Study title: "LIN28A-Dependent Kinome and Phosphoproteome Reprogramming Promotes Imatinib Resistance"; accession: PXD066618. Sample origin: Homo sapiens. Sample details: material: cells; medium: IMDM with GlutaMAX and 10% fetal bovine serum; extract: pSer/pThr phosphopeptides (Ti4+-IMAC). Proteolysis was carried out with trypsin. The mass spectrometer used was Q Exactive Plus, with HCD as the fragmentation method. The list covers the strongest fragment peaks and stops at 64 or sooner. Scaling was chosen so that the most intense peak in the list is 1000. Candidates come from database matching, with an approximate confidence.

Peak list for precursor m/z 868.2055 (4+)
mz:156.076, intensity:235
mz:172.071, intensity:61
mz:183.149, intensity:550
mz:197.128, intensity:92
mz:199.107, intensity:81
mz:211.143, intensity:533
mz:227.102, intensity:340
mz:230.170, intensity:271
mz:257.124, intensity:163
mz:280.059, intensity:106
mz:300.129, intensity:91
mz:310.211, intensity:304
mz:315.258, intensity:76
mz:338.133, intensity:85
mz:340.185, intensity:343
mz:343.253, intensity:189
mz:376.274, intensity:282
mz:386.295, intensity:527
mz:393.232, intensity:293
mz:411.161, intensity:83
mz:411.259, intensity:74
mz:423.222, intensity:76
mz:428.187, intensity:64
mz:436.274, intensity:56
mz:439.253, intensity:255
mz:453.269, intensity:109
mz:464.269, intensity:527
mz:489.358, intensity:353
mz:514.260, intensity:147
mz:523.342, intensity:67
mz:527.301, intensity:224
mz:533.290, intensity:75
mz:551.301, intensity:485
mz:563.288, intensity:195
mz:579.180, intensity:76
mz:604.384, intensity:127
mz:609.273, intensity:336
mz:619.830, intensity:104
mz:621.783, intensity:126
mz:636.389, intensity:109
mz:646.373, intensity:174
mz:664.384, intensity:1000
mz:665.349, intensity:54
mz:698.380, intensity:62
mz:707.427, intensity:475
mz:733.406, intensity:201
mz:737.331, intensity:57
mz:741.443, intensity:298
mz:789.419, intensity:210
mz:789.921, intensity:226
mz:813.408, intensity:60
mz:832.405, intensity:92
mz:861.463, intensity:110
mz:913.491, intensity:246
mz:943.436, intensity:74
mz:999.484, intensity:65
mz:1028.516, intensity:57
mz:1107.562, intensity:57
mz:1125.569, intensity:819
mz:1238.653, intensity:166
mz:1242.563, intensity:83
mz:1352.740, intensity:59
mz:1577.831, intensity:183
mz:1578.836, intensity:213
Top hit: [TMT6plex]-YASIC[Trioxidation]QQNGIVPIVEPEILPDGDHDLK[TMT6plex] - very likely, 85%; or something unlisted - long shot, 15%
PTMs: a TMT 6/10/11-plex tag on the N-terminus, trioxidation on C5 and a TMT 6/10/11-plex tag on K27; Chemical formula: C147[13C]8H247N35[15N]2O50S; Theoretical neutral mass: 3468.7852 Da; Share of listed intensity explained: 74%; Bond coverage: 15 of 26; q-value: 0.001; Observed mass: 3468.793 Da; Stretches of unproven order: C5-Q6, Q7-G9, I10-E15, P16-I18, G22-D23
Assignments: 172.071 = internal NG, 183.149 = internal PI-CO, 197.128 = internal VP, 199.107 = internal EP-CO, 211.143 = internal PI, 227.102 = internal EP, 230.170 = cleaved tag, 257.124 = internal QQ, 280.059 = internal C[Trioxidation]Q, 300.129 = internal QNG, 310.211 = internal IVP, 340.185 = internal PEI, 376.274 = y1, 393.232 = b1, 428.187 = internal QQNG, 436.274 = a2, 439.253 = internal PIVE, 453.269 = internal PEIL, 464.269 = b2, 489.358 = y2, 533.290 = b3-H2O, 551.301 = b3, 563.288 = y8++, 604.384 = y3, 619.830 = y9++, 636.389 = a4, 646.373 = b4-H2O, 664.384 = b4, 665.349 = internal PIVEPE, 741.443 = y4, 789.419 = y12++, 789.921 = y12++ iso1, 913.491 = y6, 943.436 = b6, 1028.516 = y7, 1107.562 = y8-H2O, 1125.569 = y8, 1238.653 = y9, 1242.563 = b9, 1577.831 = y12, 1578.836 = y12 iso1